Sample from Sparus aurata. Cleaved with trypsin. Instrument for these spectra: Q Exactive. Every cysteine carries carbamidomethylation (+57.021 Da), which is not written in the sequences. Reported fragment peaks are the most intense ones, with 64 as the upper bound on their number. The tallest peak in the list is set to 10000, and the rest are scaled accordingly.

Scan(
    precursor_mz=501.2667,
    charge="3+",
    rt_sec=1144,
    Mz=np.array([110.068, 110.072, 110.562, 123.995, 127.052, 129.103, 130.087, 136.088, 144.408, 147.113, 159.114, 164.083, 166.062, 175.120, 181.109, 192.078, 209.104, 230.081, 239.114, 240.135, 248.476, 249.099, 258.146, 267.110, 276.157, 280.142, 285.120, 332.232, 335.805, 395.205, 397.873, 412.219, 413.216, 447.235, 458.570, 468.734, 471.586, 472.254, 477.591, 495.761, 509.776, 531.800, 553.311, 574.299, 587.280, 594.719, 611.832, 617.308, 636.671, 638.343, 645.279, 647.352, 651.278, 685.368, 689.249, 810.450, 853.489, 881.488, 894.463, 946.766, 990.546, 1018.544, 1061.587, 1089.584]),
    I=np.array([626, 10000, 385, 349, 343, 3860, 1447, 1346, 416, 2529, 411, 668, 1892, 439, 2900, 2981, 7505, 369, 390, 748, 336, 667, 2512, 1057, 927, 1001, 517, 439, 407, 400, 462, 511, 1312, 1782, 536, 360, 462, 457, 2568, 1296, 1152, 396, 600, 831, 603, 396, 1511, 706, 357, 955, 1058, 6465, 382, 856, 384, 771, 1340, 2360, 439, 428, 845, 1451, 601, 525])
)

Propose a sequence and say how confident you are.
AHATIRENPVHEK (secure)

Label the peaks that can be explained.
110.072	Imm-H
129.103	y(1)-H2O
130.087	y(1)-NH3
147.113	y(1)
181.109	a(2)
209.104	b(2)
239.114	int. HE-CO
249.099	int. HE-H2O
258.146	y(2)-H2O
267.110	int. HE
276.157	y(2)
280.142	b(3)
395.205	y(3)-H2O
413.216	y(3)
447.235	b(8) 2+
477.591	y(12) 3+
495.761	b(9) 2+
611.832	y(10) 2+
638.343	y(11)-H2O 2+
647.352	y(11) 2+
1061.587	a(10)
1089.584	b(10)